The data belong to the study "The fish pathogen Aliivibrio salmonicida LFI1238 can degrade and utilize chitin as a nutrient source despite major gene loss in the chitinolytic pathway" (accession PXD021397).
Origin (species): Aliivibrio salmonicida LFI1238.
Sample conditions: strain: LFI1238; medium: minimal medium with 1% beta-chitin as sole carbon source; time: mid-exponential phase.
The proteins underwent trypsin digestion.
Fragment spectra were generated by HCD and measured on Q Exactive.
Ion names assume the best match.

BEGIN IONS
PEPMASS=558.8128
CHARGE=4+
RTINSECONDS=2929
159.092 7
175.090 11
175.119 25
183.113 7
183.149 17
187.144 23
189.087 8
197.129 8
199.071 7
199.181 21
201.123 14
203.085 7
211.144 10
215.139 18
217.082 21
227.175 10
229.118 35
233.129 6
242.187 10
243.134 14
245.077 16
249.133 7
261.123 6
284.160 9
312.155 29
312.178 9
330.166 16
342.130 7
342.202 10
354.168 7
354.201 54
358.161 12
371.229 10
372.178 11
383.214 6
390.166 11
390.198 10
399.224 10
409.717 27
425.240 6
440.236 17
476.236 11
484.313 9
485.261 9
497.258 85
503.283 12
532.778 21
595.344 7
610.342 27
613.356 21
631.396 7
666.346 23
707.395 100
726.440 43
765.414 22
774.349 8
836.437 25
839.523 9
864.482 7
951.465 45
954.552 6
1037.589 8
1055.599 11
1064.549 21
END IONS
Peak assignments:
ion	m/z
y1 +R	175.12
y2 +H	312.18
y3 +A	383.21
y4 +G	440.24
y5 +G	497.26
y5 2+	249.13
y6 +L	610.34
y7 +P	707.40
y7 2+	354.20
y8 +E	836.44
y9 +D	951.47
y9 2+	476.24
y10 +I	1064.55
y10 2+	532.78
b2 +LK	242.19
b3 +E	371.23
b4 +L	484.31
b5 +E	613.36
b6 +L	726.44
b7 +I	839.52
b8 +D	954.55
b9 +T	1055.60
y8-H2O 2+	409.72
b5-H2O	595.34
b9-H2O	1037.59
int. PL-CO	183.15
int. TI-CO	187.14
int. DT-CO	189.09
int. TI-H2O	197.13
int. DT-H2O	199.07
int. LI-CO	199.18
int. ID-CO	201.12
int. PL	211.14
int. TI	215.14
int. DT	217.08
int. LI	227.18
int. ID	229.12
int. EL	243.13
int. DE	245.08
int. IDT-H2O	312.16
int. IDT	330.17
int. DEP	342.13
int. LID	342.20
int. ELE-H2O	354.17
int. IDE	358.16
int. ELE	372.18
int. ELEL	485.26
Suggested sequence: LKELELIDTIIDEPLGGAHR, probability 99%
PTMs: none; Monoisotopic mass: 2231.2161 Da; Share of listed intensity explained: 85%; Bonds covered: 18 of 19; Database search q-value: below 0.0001; Organism: Aliivibrio salmonicida; Residues whose order the peaks leave open: L1-K2